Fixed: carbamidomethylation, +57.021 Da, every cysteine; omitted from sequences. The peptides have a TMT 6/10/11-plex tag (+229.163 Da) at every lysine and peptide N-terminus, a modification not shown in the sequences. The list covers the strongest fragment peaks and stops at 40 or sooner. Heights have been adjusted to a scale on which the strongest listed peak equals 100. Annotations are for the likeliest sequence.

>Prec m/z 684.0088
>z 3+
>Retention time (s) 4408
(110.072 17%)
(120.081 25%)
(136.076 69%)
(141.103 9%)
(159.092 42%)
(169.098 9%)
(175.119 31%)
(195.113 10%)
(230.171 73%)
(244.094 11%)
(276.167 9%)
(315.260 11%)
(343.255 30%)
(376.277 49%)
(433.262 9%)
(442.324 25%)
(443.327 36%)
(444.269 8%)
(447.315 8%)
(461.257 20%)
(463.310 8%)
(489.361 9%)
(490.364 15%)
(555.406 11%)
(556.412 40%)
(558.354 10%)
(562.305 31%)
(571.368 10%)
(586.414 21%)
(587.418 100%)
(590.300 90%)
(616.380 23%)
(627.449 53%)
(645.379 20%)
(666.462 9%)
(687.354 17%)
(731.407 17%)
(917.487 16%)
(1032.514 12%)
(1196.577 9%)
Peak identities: y1 +R (175.119); y2 +T (276.167); y5 +QLV (616.380); y6 +D (731.407); y7 +W (917.487); y8 +D (1032.514); b3 +SGS (461.257); b4 +E (590.300); b5 +P (687.354); a3 (433.262); a4 (562.305); Imm-Y (136.076); Imm-W (159.092); intact tag (230.171)
Leading candidate: SGSEPPAYDWDQLVTR
Reliability: 99%
Alternatives: n/a
Formula: C88[13C]4H137N22[15N]O30
Theoretical neutral mass: 2049.0006 Da
From protein: SD17025p (Dmel\CG7632, Q9VP50)
Taxon: Drosophila melanogaster

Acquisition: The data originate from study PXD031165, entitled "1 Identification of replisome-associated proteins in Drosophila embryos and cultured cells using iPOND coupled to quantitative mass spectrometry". The sample was prepared from Drosophila melanogaster. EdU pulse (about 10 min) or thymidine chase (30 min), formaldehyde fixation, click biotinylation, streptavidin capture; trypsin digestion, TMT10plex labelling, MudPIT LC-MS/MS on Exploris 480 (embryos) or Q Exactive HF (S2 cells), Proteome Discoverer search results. Recorded for this sample: extract: iPOND streptavidin pull-down of EdU-labelled nascent chromatin; multiplexed conditions: EdU pulse and thymidine chase replicates. Digestion: trypsin. Fragmentation method: HCD.